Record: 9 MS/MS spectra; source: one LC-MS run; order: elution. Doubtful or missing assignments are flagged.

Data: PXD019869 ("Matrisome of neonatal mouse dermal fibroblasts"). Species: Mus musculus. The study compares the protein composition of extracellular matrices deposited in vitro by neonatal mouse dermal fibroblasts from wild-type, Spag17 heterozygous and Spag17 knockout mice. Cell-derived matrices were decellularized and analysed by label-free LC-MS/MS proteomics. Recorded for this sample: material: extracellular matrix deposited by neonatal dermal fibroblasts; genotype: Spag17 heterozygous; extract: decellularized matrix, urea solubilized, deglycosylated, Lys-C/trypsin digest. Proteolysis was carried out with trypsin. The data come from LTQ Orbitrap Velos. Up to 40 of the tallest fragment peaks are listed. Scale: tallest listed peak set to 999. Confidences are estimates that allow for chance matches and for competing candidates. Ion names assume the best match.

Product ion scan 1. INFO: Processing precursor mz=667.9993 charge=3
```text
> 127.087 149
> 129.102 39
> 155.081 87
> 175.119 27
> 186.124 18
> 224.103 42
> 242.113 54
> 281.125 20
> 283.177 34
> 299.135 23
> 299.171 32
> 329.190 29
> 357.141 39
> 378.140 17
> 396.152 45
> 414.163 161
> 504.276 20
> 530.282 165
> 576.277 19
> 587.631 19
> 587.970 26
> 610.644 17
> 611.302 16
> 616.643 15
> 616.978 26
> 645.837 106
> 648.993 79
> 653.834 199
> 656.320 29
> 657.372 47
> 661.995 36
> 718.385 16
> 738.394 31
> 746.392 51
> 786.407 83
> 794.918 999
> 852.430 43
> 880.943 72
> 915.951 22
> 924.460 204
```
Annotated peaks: 175.12: y1 | 657.37: y7 | 329.19: y7++ | 504.28: y10++ | 653.83: y13++ | 746.39: y15++ | 794.92: y16++ | 852.43: y17++ | 880.94: y18++ | 587.63: y18+++ | 924.46: y19++ | 616.64: y19+++ | 648.99: y20+++ | 155.08: b2 | 242.11: b3 | 299.14: b4 | 414.16: b5 | 576.28: b12++ | 786.41: y16-NH3++ | 915.95: y19-NH3++ | 224.10: b3-H2O | 281.13: b4-H2O | 396.15: b5-H2O | 127.09: a2 | 662.00: prec-H2O+++ | 186.12: GK internal | 283.18: PGK internal | 299.17: GKP[Oxidation] internal | 357.14: PSGD internal | 587.97: y18+++ M+1 | 616.98: y19+++ M+1
Top hit: GPSGDPGKP[Oxidation]GERGHP[Oxidation]GLAGAR
Posterior probability: 55%
Other possibilities: GPSGDP[Oxidation]GKPGERGHP[Oxidation]GLAGAR, probability 15%
The doubt is over which residue is modified.

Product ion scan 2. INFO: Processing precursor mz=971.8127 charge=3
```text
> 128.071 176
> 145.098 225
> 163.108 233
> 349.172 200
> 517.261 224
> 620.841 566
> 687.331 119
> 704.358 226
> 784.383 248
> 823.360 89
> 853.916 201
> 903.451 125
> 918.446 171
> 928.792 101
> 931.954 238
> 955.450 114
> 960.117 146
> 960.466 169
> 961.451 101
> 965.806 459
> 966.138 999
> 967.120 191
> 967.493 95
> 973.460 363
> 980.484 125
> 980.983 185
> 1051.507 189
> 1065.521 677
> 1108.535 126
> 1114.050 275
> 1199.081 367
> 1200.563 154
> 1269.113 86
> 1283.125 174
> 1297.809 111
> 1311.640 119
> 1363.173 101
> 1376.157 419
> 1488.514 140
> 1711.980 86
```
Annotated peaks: -
Top hit: unassigned

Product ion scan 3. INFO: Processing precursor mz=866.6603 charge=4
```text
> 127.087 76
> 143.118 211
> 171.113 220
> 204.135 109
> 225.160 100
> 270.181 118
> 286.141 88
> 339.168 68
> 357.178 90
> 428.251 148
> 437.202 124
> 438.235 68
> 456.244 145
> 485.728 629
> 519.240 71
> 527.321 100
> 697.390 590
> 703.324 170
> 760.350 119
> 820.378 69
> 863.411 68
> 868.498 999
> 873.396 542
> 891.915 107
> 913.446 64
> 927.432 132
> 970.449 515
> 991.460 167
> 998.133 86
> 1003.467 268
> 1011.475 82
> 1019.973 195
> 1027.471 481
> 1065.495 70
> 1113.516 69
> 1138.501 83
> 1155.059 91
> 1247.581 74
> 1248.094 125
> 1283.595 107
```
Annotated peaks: 204.14: y2 | 519.24: y5 | 703.32: y7 | 760.35: y8 | 873.40: y9 | 437.20: y9++ | 970.45: y10 | 485.73: y10++ | 1027.47: y11 | 1283.60: y14 | 820.38: y18++ | 1003.47: y33+++ | 1065.50: y35+++ | 171.11: b2 | 270.18: b3 | 456.24: b5 | 1155.06: b26++ | 1247.58: b28++ | 1138.50: y12-NH3 | 438.24: b5-H2O | 143.12: a2 | 428.25: a5 | 286.14: VGE internal | 339.17: P[Oxidation]GPA internal | 357.18: P[Oxidation]GSV internal
Top hit: GLVGEP[Oxidation]GPAGSKGESGNKGEP[Oxidation]GSVGAQGPP[Oxidation]GPSGEEGK
Posterior probability: 30%
Other possibilities: -

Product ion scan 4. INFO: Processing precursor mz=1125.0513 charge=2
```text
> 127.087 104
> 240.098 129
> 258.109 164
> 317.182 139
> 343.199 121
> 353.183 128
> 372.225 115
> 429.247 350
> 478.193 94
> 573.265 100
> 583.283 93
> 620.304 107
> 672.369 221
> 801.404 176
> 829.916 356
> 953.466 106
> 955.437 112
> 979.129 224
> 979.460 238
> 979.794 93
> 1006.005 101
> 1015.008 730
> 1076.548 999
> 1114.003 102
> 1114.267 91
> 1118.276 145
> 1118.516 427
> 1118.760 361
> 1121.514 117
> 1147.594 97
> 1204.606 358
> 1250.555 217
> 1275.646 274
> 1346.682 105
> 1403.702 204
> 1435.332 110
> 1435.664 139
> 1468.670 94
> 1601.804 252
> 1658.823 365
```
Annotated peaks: 372.23: y4 | 429.25: y5 | 672.37: y8 | 1076.55: y12 | 1147.59: y13 | 1204.61: y14 | 1275.65: y15 | 1346.68: y16 | 1403.70: y17 | 1601.80: y19 | 801.40: y19++ | 1658.82: y20 | 829.92: y20++ | 1015.01: y24++ | 478.19: b5 | 1006.01: y24-H2O++ | 573.27: b6-H2O | 240.10: P[Oxidation]GS-H2O internal | 258.11: P[Oxidation]GS internal
Top hit: GYP[Oxidation]GSIGPTGAAGAP[Oxidation]GPHGSVGPAGK
Posterior probability: 65%
Other possibilities: GYP[Oxidation]GSIGPTGAAGAPGP[Oxidation]HGSVGPAGK, probability 5%
The doubt is over which residue is modified.

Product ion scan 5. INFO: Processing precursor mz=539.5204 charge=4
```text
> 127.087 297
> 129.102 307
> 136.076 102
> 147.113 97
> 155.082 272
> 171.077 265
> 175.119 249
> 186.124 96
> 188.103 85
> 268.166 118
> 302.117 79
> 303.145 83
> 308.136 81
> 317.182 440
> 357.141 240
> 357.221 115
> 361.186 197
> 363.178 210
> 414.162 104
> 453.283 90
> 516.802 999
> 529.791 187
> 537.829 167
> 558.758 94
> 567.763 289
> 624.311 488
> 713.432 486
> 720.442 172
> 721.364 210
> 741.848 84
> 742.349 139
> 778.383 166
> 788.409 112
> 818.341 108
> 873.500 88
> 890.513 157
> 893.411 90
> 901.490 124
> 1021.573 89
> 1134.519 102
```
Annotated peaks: 147.11: y1 | 317.18: y3 | 624.31: y6 | 721.36: y7 | 361.19: y7++ | 778.38: y8 | 893.41: y9 | 1134.52: y12 | 567.76: y12++ | 155.08: b2 | 268.17: b3 | 453.28: b5 | 720.44: b8 | 890.51: b10 | 129.10: y1-H2O | 186.12: y2-H2O | 558.76: y12-H2O++ | 127.09: a2 | 171.08: P[Oxidation]G internal | 302.12: P[Oxidation]GM internal | 308.14: P[Oxidation]GH internal | 357.14: P[Oxidation]GAD internal | 414.16: P[Oxidation]GADG internal
Top hit: GPLGKPGLP[Oxidation]GMP[Oxidation]GADGPP[Oxidation]GHP[Oxidation]GK
Posterior probability: 70%
Other possibilities: -

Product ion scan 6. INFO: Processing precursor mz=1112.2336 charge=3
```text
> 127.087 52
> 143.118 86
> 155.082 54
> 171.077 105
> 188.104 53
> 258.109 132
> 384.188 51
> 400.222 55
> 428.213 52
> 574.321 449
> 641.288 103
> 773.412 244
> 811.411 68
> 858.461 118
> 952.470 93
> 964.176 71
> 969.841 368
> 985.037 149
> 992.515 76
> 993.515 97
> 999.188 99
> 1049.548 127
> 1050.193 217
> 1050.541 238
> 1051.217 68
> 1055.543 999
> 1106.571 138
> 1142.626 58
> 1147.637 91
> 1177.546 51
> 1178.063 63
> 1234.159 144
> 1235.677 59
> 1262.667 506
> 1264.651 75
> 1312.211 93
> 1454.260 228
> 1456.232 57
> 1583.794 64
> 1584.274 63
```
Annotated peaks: 1147.64: y12 | 574.32: y12++ | 1262.67: y13 | 773.41: y16++ | 858.46: y18++ | 985.04: y21++ | 1049.55: y22++ | 1234.16: y26++ | 1312.21: y28++ | 1454.26: y31++ | 1055.54: y34+++ | 428.21: b5 | 143.12: a2 | 400.22: a5 | 1106.57: prec-NH3+++ | 127.09: GP-CO internal | 155.08: GP internal | 171.08: P[Oxidation]G internal | 258.11: P[Oxidation]GS internal | 384.19: P[Oxidation]GNV internal
Top hit: GLP[Oxidation]GSP[Oxidation]GNVGPSGKEGPVGLP[Oxidation]GIDGRP[Oxidation]GPIGPAGPR
Posterior probability: 30%
Other possibilities: -

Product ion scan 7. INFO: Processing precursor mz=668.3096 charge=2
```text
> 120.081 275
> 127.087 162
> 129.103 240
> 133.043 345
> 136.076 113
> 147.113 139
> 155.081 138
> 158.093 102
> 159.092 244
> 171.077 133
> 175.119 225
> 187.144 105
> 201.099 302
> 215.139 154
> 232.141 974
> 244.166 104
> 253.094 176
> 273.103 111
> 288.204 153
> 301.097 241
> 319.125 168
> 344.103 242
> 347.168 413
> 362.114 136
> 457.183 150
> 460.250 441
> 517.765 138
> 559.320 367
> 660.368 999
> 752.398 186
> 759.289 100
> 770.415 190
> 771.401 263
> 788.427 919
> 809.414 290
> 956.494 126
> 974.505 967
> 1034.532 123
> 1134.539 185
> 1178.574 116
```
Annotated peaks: 175.12: y1 | 232.14: y2 | 347.17: y3 | 460.25: y4 | 559.32: y5 | 660.37: y6 | 788.43: y7 | 974.51: y8 | 1134.54: y9 | 362.11: b3 | 158.09: y1-NH3 | 770.42: y7-H2O | 771.40: y7-NH3 | 956.49: y8-H2O | 344.10: b3-H2O | 759.29: b6-H2O | 133.04: immonium C(cam) | 159.09: immonium W
Top hit: [Carbamyl]-GTC[Carbamidomethyl]WQTVIDGR
Posterior probability: 90%
Other possibilities: -
Formula: C55H86N18O19S | Precursor mass error: +0.7 ppm | Explained intensity: 66% | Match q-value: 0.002 | Source protein: Fibrillin-1 (Fbn1, Q61554)

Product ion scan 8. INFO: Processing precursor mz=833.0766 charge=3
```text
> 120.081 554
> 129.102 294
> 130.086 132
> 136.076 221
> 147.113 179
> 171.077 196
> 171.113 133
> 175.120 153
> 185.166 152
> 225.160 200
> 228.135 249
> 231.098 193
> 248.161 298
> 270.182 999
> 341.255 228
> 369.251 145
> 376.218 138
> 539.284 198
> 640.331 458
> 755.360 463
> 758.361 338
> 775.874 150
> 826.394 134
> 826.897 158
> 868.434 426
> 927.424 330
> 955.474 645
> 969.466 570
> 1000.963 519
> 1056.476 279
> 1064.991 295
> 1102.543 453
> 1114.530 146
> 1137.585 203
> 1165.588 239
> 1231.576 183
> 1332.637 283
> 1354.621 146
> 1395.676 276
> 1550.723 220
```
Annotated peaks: -
Top hit: not identified

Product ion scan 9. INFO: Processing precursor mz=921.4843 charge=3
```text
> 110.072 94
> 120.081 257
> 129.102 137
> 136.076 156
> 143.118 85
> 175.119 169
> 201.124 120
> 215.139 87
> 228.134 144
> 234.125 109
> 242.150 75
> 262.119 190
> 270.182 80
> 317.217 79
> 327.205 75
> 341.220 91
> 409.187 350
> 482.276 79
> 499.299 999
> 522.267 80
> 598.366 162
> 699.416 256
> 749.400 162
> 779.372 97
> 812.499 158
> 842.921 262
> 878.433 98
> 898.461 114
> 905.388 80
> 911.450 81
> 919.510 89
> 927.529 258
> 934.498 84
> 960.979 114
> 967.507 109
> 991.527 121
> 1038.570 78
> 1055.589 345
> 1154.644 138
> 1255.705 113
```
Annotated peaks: 175.12: y1 | 499.30: y5 | 598.37: y6 | 699.42: y7 | 812.50: y8 | 927.53: y9 | 1055.59: y10 | 1154.64: y11 | 1255.71: y12 | 262.12: b2 | 409.19: b3 | 522.27: b4 | 749.40: b6 | 991.53: b8 | 482.28: y5-NH3 | 1038.57: y10-NH3 | 234.13: a2 | 201.12: TV internal | 215.14: LT internal | 228.13: QV internal | 242.15: IQ internal | 341.22: IQV internal | 120.08: immonium F
Top hit: NFFIQVLEADTTQTVQN[Deamidated]LTVPGGLR
Posterior probability: 98%
Other possibilities: -
Formula: C123H196N32O40 | Precursor mass error: +0.9 ppm | Explained intensity: 71% | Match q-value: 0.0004 | Source protein: Tenascin (Tnc, Q80YX1)